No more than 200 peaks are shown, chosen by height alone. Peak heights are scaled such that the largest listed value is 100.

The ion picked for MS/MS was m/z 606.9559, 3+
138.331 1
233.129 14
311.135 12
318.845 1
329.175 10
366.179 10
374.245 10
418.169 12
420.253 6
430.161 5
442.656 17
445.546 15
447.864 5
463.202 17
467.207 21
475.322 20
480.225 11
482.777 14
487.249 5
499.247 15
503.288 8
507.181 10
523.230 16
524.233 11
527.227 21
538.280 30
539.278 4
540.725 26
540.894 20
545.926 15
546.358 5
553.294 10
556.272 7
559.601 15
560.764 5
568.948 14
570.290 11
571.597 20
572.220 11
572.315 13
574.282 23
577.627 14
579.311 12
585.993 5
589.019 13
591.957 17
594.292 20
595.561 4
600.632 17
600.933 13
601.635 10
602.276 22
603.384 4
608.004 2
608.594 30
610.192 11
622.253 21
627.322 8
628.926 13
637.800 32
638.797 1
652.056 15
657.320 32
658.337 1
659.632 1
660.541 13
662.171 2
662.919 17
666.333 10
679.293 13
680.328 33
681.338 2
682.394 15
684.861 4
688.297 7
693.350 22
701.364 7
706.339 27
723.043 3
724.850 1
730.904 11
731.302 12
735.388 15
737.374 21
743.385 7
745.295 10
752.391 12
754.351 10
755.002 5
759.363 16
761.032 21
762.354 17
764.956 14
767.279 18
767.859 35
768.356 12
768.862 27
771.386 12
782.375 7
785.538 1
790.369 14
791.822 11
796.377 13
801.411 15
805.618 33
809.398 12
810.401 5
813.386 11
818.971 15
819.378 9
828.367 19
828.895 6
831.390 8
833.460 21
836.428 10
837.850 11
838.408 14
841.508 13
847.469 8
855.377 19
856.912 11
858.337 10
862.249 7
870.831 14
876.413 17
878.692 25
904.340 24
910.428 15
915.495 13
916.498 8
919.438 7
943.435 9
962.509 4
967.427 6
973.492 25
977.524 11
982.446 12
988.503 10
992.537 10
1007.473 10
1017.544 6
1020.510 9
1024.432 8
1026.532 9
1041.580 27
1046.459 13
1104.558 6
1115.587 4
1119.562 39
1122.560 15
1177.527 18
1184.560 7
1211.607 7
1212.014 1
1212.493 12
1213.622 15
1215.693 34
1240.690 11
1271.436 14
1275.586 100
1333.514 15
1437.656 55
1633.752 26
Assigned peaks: y8 = 973.492 | y8++ = 487.249 | y9++ = 560.764 | y10 = 1177.527 | y11++ = 637.800 | y12 = 1437.656 | y13++ = 767.859 | y14 = 1633.752 | b8-H2O = 828.367 | y13++ M+1 = 768.356
Assignment: GQVPYPGM[Oxidation]SNHEAFLR (confidence 0.90)
Chemical formula: C80H119N23O24S | Monoisotopic mass: 1817.8519 Da | Matched intensity: 10% | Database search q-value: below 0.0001 | Precursor neutral mass: 1817.846 Da | Residues the ladder does not order: G1-Q2, S9-R16

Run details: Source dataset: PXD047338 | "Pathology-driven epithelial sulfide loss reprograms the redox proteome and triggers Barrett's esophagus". Origin (species): Homo sapiens. The sample: material: esophageal biopsy. Protein cleavage by trypsin. Spectra were acquired on timsTOF Pro 2.